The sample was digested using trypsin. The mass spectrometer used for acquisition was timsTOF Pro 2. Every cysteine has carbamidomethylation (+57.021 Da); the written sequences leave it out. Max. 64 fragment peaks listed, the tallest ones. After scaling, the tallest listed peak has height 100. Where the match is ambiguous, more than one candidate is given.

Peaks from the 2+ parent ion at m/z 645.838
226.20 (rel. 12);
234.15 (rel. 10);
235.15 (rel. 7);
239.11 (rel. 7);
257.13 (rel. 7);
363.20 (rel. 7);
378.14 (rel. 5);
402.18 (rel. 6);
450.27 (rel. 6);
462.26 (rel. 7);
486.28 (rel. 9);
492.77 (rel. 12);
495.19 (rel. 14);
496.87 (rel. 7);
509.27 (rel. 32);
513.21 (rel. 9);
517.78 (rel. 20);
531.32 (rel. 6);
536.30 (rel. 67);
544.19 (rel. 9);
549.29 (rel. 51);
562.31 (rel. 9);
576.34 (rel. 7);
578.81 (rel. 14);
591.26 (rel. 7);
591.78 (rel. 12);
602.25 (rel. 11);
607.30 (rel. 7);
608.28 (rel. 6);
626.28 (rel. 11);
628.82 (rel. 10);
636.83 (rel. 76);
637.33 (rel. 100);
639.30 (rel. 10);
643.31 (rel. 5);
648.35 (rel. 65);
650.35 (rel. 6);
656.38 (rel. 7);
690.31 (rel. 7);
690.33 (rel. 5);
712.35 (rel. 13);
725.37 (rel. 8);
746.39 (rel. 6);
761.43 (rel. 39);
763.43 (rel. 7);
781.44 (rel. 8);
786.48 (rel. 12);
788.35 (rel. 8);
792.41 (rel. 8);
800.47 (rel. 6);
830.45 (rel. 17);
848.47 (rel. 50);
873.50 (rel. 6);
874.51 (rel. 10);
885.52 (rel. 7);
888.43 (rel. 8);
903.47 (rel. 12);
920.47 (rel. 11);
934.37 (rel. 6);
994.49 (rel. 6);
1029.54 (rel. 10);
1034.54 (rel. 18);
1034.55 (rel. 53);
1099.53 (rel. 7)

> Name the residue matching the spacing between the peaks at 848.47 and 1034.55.
A residue mass of 186.08, that of tryptophan (W), matches the observed gap of 186.08.

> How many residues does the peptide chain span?
Residues: 11.

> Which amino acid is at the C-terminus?
Lysine (K)

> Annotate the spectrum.
y4 462.26, y5 +S 549.29, y6 +V 648.35, y7 +L 761.43, y8 +S 848.47, y9 +W 1034.55, y9^2 517.78, b2 +QQ 257.13, b5 +WSL 643.31, y8-18 830.45, y9-17^2 509.27, b2-18 239.11, b4-17 513.21, b5-17 626.28, b6-17 725.37, precursor-18^2 636.83, precursor-17^2 637.33

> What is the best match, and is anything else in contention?
1. QQWSLVSVESK [0.99]

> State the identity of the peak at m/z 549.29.
At m/z 549.29: y5, corresponding to the last 5 residues (SVESK), charge 1+.

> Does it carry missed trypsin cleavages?
There are none.

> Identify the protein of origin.
Probable transcription factor At1g61730 (At1g61730, Q9SYA9), residues 323 to 333; the same sequence is also encoded elsewhere (other genes: 3).